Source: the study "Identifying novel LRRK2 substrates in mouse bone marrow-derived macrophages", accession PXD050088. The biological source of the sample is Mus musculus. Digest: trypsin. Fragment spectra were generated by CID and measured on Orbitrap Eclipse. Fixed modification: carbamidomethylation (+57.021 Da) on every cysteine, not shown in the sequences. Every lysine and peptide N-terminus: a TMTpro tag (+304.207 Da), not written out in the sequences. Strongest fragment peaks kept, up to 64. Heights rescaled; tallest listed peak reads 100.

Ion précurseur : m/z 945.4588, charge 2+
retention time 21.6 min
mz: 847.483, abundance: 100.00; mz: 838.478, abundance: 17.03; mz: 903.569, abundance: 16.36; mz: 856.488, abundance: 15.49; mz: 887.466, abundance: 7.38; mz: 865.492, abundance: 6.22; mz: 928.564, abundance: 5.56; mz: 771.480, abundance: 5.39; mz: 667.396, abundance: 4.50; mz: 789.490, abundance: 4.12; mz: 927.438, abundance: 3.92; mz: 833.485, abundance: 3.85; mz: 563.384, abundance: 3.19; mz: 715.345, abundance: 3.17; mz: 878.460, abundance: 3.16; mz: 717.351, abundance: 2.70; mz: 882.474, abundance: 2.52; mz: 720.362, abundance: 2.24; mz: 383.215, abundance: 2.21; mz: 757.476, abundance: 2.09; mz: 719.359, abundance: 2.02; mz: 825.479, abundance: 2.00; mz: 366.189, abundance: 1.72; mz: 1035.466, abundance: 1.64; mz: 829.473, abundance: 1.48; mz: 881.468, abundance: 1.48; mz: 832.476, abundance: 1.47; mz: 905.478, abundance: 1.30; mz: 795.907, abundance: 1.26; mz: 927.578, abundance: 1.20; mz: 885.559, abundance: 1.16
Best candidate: RRGT[+79.9663]GGSES[+79.9663]SK
How sure: 0.20
Runners-up: RRGT[+79.9663]GGSESS[+79.9663]K (0.20); RRGT[+79.9663]GGS[+79.9663]ESSK (0.10)
Localization is not certain.
Neutral mass: 1888.903 Da
Matched peaks under the best match:
- 1035.466: y7
- 757.476: b4-H3PO4